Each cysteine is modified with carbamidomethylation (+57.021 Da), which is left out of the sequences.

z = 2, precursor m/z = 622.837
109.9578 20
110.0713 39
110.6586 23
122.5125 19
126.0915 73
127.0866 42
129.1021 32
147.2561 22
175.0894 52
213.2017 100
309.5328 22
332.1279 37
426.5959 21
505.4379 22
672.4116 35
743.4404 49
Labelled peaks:
| m/z | ion |
|---|---|
| 672.4116 | y6 |
| 743.4404 | y7 |
| 332.1279 | b3 |
| 129.1021 | y1-H2O |
| 175.0894 | a2 |
| 126.0915 | imm K(ac)-NH3 |
Best match: AMEAVAAQGK[+42.0106]VK (85%)
Elemental formula: C53H93N15O17S | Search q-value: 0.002 | Precursor neutral mass: 1243.659 Da | Order not fixed by the main ion series: A1-E3, A4-V5, A7-K12

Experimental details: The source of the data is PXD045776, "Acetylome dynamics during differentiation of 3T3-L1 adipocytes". Species: Mus musculus. Urea lysis, reduction, alkylation, trypsin digestion; acetyl-lysine peptide immunoaffinity enrichment (PTMScan kit); label-free nano-LC (C18, 170 min gradient) on Q Exactive HF, positive mode, data-dependent top 10 acquisition. Conditions of this sample: strain: 3T3-L1; material: differentiating adipocyte cells; extract: acetyl-lysine peptide immunoaffinity enrichment. Enzyme: trypsin. Spectra were acquired on Q Exactive HF.